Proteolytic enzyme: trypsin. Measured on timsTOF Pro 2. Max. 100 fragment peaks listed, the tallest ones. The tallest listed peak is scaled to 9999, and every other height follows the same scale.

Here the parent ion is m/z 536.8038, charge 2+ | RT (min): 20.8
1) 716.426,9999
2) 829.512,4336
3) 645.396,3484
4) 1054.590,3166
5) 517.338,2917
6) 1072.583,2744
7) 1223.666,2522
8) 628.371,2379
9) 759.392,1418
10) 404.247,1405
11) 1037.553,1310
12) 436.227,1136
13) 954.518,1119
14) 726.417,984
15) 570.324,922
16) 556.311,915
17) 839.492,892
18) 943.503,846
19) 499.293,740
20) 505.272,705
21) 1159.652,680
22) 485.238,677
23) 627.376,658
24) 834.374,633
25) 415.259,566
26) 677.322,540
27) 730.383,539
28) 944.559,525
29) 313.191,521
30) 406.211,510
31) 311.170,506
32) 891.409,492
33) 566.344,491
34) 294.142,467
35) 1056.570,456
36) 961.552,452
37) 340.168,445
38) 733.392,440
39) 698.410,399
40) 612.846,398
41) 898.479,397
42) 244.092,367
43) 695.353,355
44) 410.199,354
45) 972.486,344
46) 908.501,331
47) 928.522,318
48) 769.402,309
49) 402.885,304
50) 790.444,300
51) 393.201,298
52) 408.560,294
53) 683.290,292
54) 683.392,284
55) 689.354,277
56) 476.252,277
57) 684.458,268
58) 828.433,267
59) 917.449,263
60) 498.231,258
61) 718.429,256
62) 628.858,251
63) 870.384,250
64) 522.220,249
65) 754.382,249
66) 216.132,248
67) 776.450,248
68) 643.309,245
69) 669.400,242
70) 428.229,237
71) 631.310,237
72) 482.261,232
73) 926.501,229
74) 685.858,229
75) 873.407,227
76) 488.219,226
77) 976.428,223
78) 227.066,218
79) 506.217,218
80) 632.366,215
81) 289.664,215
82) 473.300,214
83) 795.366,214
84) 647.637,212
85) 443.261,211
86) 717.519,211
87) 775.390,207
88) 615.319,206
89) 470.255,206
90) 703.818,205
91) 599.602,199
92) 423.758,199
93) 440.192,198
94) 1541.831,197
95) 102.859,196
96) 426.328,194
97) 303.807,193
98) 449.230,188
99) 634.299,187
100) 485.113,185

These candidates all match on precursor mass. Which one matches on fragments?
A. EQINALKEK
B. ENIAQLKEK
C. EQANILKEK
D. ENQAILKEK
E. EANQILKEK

Option B. Series b and y, matched ions: 4 for A, 8 for B, 3 for C, 6 for D and 3 for E.

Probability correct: 99%
Fragment annotation:
m/z 227.066: b2-NH3
m/z 244.092: b2
m/z 404.247: y3
m/z 410.199: b4-H2O
m/z 415.259: y7++
m/z 517.338: y4
m/z 627.376: y5-H2O
m/z 628.371: y5-NH3
m/z 645.396: y5
m/z 698.410: y6-H2O
m/z 716.426: y6
m/z 829.512: y7
m/z 908.501: b8-H2O
m/z 926.501: b8